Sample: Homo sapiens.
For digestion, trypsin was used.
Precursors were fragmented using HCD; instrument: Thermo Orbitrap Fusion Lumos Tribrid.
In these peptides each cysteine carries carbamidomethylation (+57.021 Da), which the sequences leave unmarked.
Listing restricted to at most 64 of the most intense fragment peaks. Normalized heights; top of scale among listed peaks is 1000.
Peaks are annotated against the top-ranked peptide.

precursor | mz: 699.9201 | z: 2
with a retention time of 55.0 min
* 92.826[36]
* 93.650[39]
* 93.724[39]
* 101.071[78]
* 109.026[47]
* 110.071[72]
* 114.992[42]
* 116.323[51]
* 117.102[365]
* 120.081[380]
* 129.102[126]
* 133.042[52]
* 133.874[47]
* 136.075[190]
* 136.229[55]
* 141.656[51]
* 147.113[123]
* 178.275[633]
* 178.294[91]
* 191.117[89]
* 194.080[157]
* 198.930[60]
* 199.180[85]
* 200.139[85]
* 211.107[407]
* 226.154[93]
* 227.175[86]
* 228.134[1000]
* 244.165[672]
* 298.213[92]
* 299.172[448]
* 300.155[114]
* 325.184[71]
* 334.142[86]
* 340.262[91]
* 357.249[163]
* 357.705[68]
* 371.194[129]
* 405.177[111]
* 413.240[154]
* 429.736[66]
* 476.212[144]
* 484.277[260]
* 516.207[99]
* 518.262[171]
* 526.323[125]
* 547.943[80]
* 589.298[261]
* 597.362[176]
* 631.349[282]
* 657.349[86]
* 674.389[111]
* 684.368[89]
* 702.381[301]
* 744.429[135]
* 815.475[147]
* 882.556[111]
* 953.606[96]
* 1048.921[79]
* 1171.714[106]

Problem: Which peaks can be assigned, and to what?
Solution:
mz,ion
147.113,y1 +K
244.165,y2 +P
357.249,y3 +I
882.556,y8
953.606,y9 +A
1171.714,y11 +AF
228.134,b2 +VQ
299.172,b3 +A
129.102,y1-H2O
226.154,y2-H2O
211.107,b2-NH3
200.139,a2
298.213,int ALL
300.155,int DAL
334.142,int FAD
340.262,int LLI
371.194,int ADAL
405.177,int AFAD
413.240,int DALL
101.071,immonium Q
120.081,immonium F

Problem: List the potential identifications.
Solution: VQAFADALLIIPK
Probability correct: 99%
Competing matches: none in contention

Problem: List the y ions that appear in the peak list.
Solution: y1, y2, y3, y8, y9 and y11.

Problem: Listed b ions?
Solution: b2 and b3.

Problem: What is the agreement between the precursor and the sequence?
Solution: Compared with the calculated m/z (699.9214), the error amounts to -1.9 ppm.

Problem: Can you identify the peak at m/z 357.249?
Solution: The peak at m/z 357.249 comes from y3, that is, the last 3 residues (IPK), charge 1+.